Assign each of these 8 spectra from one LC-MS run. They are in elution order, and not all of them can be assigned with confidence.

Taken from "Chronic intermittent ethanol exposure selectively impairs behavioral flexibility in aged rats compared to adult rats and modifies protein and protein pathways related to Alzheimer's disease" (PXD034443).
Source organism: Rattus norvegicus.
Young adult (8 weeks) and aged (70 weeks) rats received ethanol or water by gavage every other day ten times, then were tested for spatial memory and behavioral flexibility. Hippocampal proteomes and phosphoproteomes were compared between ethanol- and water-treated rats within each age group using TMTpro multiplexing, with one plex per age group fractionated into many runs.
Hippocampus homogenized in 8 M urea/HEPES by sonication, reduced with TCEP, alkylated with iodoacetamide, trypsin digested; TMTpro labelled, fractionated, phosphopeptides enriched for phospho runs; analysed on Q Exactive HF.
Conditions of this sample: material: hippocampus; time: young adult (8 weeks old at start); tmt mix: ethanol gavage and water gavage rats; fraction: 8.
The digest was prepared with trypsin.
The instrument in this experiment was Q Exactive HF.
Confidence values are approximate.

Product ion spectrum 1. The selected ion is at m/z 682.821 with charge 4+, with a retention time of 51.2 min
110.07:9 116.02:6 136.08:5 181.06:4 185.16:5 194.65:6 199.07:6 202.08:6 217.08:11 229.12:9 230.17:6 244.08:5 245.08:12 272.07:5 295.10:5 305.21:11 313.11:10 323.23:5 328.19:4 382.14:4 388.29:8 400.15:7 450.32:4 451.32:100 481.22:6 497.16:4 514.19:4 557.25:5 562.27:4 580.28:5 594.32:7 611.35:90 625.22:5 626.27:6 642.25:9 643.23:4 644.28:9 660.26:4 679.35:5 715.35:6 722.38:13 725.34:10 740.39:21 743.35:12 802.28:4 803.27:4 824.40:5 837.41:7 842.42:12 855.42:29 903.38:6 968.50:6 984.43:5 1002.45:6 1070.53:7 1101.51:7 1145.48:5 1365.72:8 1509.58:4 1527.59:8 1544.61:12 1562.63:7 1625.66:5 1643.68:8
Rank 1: ESNSNQC[Carbamidomethyl]VYAAHNSVVIDEC[Carbamidomethyl]K[TMTpro]
Posterior probability: 0.90
Other contenders: none
Formula: C106[13C]7H179N31[15N]2O41S2
Calculated monoisotopic mass: 2727.2553 Da
Backbone bonds with an ion: 8 of 20
Precursor neutral mass: 2727.255 Da
Assigned peaks:
imm. H	110.07
imm. Y	136.08
b2-H2O+	199.07
int. SN	202.08
b2+	217.08
int. ID	229.12
int. DE	245.08
cleaved tag	305.21
b3-H2O+	313.11
int. VID	328.19
b4-H2O+	400.15
y1+	451.32
b5-H2O+	514.19
y2-NH3+	594.32
y2+	611.35
b6-H2O+	642.25
b6-NH3+	643.23
b6+	660.26
y3-H2O+	722.38
y3+	740.39
b7-H2O+	802.28
b7-NH3+	803.27
y4-H2O+	837.41
y4+	855.42
y5+	968.50
b14-H2O+	1544.61
b14+	1562.63
b15-H2O+	1643.68

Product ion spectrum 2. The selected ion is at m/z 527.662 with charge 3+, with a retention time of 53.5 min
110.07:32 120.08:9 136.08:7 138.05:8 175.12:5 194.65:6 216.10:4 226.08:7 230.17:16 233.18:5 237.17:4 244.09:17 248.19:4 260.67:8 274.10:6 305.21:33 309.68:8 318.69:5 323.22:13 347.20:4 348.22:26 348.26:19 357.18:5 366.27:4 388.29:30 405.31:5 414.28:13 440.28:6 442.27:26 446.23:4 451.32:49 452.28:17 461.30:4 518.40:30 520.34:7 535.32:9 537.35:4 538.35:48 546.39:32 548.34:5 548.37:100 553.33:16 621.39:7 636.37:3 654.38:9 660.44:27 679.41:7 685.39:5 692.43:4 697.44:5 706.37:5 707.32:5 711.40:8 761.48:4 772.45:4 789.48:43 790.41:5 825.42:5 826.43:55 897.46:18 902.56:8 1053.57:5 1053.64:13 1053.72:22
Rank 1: K[TMTpro]INELMPK[TMTpro]
Posterior probability: 0.90
Other contenders: none
Formula: C59[13C]14H127N13[15N]4O18S
Calculated monoisotopic mass: 1579.9617 Da
Backbone bonds with an ion: 6 of 7
Precursor neutral mass: 1579.964 Da
Assigned peaks:
cleaved tag	305.21
int. INE	357.18
a1+	405.31
y1+	451.32
a2+	518.40
b2+	546.39
y2+	548.37
b3+	660.44
y3+	679.41
a4+	761.48
b4-NH3+	772.45
b4+	789.48
b5+	902.56

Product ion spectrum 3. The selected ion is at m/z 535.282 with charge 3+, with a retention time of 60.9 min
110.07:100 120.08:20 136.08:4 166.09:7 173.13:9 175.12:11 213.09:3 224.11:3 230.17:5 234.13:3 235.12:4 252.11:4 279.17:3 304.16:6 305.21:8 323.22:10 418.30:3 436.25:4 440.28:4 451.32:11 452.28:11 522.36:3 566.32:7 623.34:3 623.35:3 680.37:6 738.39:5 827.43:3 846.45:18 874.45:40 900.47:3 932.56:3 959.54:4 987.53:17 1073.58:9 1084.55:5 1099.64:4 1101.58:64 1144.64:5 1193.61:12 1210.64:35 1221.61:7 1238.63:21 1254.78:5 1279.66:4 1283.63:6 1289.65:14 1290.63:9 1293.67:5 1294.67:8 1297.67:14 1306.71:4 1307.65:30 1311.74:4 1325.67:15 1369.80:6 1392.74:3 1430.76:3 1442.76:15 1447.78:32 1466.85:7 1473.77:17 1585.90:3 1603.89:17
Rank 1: [TMTpro]-FNGGGHINHSIF
Posterior probability: 0.99
Other contenders: none
Formula: C67[13C]7H107N19[15N]2O19
Calculated monoisotopic mass: 1602.8228 Da
Backbone bonds with an ion: 10 of 11
Precursor neutral mass: 1602.824 Da
Assigned peaks:
imm. H	110.07
imm. F	120.08
y1+	166.09
int. NH-CO	224.11
int. NH	252.11
y2+	279.17
cleaved tag	305.21
b1+	452.28
b2+	566.32
b3+	623.35
b4+	680.37
a6+	846.45
b6+	874.45
a7+	959.54
b7+	987.53
a8+	1073.58
b8-NH3+	1084.55
b8+	1101.58
a9+	1210.64
b9-NH3+	1221.61
b9+	1238.63
a10+	1297.67
b10-H2O+	1307.65
b10+	1325.67

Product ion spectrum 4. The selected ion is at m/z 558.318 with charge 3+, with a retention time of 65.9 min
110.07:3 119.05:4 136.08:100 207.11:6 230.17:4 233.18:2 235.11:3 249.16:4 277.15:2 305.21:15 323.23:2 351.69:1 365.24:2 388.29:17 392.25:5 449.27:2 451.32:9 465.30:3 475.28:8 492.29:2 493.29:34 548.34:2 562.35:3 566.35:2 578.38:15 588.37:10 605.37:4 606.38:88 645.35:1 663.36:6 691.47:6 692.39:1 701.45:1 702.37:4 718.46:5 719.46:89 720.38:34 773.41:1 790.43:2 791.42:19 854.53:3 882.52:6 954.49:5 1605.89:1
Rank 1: [TMTpro]-STILYAGN[Ammonia-loss]DK[TMTpro]
Posterior probability: 0.75
Other contenders: none
Precursor neutral mass: 1671.932 Da
Assigned peaks:
imm. Y	136.08
int. YA-CO	207.11
int. YA	235.11
int. LY-CO	249.16
int. LY	277.15
cleaved tag	305.21
y4-H2O++	351.69
b1+	392.25
y1+	451.32
a2+	465.30
b2-H2O+	475.28
b2+	493.29
y2-H2O+	548.34
y2+	566.35
a3+	578.38
b3-H2O+	588.37
b3+	606.38
y3-H2O+	645.35
y3+	663.36
a4+	691.47
b4-H2O+	701.45
y4-H2O+	702.37
b4+	719.46
y4+	720.38
y5-H2O+	773.41
y5+	791.42
a5+	854.53
b5+	882.52
y6+	954.49

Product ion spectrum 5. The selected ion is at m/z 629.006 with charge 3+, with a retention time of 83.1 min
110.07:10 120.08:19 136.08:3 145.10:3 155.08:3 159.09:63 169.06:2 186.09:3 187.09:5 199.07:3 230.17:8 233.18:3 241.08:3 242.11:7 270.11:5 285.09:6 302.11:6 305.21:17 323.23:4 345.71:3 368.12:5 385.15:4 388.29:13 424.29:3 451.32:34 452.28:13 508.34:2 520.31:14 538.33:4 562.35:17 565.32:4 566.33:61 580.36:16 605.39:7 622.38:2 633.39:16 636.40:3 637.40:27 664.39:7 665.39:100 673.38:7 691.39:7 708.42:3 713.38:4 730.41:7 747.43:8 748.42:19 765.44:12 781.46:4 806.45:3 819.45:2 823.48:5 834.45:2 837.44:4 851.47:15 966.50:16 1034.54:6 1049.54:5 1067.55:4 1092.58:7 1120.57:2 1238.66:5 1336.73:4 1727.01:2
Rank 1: [TMTpro]-FNVWDT[Dehydrated]AGQEK[TMTpro]
Posterior probability: 0.85
Other contenders: none
Formula: C74[13C]14H131N17[15N]4O24
Calculated monoisotopic mass: 1884.0027 Da
Backbone bonds with an ion: 10 of 10
Precursor neutral mass: 1883.996 Da
Assigned peaks:
imm. F	120.08
int. T[Dehydrated]A	155.08
imm. W	159.09
int. GQ	186.09
int. DT[Dehydrated]	199.07
int. DT[Dehydrated]A	270.11
int. WD	302.11
cleaved tag	305.21
y3-H2O++	345.71
int. WDT[Dehydrated]	385.15
a1+	424.29
y1+	451.32
b1+	452.28
a2+	538.33
y2-H2O+	562.35
b2+	566.33
y2+	580.36
a3+	637.40
b3+	665.39
y3-NH3+	691.39
y3+	708.42
y4-H2O+	747.43
y4-NH3+	748.42
y4+	765.44
y5-NH3+	819.45
a4+	823.48
b4-NH3+	834.45
b4+	851.47
b5+	966.50
y7+	1034.54
b6+	1049.54
a7+	1092.58
b7+	1120.57

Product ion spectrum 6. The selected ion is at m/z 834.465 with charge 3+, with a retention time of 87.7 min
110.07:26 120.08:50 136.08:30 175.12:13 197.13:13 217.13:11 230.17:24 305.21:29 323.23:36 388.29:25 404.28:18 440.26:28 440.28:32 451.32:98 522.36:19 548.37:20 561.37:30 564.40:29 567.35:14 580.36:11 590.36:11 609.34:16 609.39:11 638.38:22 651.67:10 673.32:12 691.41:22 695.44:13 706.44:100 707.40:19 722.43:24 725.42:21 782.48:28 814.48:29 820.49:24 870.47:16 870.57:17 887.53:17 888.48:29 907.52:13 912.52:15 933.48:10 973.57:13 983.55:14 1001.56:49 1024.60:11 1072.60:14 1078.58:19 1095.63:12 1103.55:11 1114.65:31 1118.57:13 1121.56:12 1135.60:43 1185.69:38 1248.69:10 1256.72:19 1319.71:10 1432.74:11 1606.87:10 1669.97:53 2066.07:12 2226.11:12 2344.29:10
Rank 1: AGK[TMTpro]PVIC[Carbamidomethyl]ATQM[Oxidation]LESMIK[TMTpro]
Posterior probability: 0.90
Other contenders: none
Formula: C96[13C]14H191N23[15N]4O31S3
Calculated monoisotopic mass: 2500.3713 Da
Backbone bonds with an ion: 7 of 16
Precursor neutral mass: 2500.373 Da
Assigned peaks:
cleaved tag	305.21
y1+	451.32
b3+	561.37
y2+	564.40
y3+	695.44
y4+	782.48
b6+	870.57
y6+	1024.60

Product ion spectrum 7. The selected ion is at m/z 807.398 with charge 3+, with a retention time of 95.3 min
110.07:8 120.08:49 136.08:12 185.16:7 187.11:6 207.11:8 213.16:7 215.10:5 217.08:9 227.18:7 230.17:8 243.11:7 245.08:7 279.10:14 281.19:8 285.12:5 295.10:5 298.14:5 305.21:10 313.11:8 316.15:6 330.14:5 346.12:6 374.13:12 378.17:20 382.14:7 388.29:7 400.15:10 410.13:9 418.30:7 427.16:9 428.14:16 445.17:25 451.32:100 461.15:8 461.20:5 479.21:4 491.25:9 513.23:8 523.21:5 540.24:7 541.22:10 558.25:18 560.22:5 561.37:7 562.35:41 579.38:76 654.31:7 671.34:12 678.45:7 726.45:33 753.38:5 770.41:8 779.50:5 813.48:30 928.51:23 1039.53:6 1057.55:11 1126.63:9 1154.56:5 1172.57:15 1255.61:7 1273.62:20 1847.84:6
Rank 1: DSNGAILVYDVTDEDSFQK[TMTpro]
Posterior probability: 0.99
Other contenders: none
Formula: C99[13C]7H163N23[15N]2O39
Calculated monoisotopic mass: 2419.1716 Da
Backbone bonds with an ion: 13 of 18
Precursor neutral mass: 2419.172 Da
Assigned peaks:
imm. F	120.08
imm. Y	136.08
int. LV-CO	185.16
int. DV-CO	187.11
int. LV	213.16
int. DV	215.10
int. TD	217.08
int. IL	227.18
int. NGA	243.11
int. DE	245.08
int. YD	279.10
int. DVT-H2O	298.14
cleaved tag	305.21
int. DVT	316.15
int. SNGA	330.14
int. TDE	346.12
b4+	374.13
int. VYD	378.17
b5-H2O+	427.16
b5-NH3+	428.14
b5+	445.17
y1+	451.32
int. TDED	461.15
int. YDVT	479.21
int. LVYD	491.25
b6-H2O+	540.24
b6-NH3+	541.22
b6+	558.25
y2-H2O+	561.37
y2-NH3+	562.35
y2+	579.38
b7-NH3+	654.31
b7+	671.34
y3+	726.45
b8-NH3+	753.38
b8+	770.41
y4+	813.48
y5+	928.51
y6-H2O+	1039.53
y6+	1057.55
y7-H2O+	1154.56
y7+	1172.57
y8-H2O+	1255.61
y8+	1273.62

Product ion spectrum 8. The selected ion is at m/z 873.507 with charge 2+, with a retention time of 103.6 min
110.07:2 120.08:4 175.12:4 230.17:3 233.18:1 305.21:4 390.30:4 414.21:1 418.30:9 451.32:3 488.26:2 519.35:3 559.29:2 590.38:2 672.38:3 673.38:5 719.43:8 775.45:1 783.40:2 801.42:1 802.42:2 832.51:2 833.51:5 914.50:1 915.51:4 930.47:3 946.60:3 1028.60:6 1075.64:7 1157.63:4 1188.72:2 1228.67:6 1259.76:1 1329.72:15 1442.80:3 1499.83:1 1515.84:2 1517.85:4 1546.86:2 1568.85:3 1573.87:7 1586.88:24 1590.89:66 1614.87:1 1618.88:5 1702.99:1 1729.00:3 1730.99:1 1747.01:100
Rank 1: [TMTpro]-LTAEILELAGNAAR
Posterior probability: 0.90
Other contenders: none
Formula: C70[13C]7H133N19[15N]2O24
Calculated monoisotopic mass: 1745.0008 Da
Backbone bonds with an ion: 10 of 13
Precursor neutral mass: 1744.999 Da
Assigned peaks:
y1+	175.12
cleaved tag	305.21
a1+	390.30
y4-NH3+	414.21
b1+	418.30
y5+	488.26
b2+	519.35
y6+	559.29
b3+	590.38
y7+	672.38
b4+	719.43
y8+	801.42
b5+	832.51
y9+	914.50